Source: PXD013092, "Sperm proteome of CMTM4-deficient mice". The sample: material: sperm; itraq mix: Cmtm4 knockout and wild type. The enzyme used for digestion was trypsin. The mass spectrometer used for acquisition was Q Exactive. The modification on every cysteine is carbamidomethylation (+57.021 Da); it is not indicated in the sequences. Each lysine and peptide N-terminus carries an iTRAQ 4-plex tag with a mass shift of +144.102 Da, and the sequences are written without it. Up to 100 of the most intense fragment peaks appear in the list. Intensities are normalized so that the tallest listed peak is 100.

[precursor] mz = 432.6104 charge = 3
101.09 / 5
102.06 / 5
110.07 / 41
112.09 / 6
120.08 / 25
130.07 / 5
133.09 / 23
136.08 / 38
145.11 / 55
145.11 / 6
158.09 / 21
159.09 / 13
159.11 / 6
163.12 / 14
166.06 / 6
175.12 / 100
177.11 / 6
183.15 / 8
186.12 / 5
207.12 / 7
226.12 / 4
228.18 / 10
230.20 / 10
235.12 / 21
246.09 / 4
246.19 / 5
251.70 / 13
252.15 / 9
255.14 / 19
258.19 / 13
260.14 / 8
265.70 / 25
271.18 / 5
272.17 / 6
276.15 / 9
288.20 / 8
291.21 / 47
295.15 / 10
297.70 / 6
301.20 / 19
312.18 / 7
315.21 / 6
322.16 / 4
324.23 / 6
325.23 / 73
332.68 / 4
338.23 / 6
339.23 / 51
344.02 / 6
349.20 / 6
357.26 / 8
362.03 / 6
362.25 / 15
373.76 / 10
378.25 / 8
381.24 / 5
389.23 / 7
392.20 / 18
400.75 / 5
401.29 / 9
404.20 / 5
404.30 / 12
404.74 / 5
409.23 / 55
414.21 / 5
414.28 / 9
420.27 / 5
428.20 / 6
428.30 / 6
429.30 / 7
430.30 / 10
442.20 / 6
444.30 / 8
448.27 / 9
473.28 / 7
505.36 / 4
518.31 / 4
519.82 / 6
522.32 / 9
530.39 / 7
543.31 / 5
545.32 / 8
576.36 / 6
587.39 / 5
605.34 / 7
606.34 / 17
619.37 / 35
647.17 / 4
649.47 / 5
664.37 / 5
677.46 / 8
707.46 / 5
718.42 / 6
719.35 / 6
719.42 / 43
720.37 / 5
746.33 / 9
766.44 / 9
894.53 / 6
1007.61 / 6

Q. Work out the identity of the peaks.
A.
- 175.12: y1
- 409.23: y3
- 145.11: intact tag
- 339.23: b3++
- 110.07: Imm-H
- 619.37: y5
- 120.08: Imm-F
- 265.70: b2++
- 158.09: y1-NH3
- 392.20: y3-NH3
- 258.19: b1
- 295.15: y2-NH3
- 230.20: a1
- 522.32: y4
- 766.44: y6
- 677.46: b3
- 444.30: b5++
- 312.18: y2
- 530.39: b2
- 112.09: Imm-R-NH3
- 519.82: y7++
- 649.47: a3

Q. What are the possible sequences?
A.
- IKFPLPHR (secure)

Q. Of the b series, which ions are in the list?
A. b1, b2, b3 and b5.

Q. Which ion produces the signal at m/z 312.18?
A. m/z 312.18, ion y2, the last 2 residues (HR), charge 1+.

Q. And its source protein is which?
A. Large ribosomal subunit protein eL20 (Rpl18a, P62717), residues 150 to 157.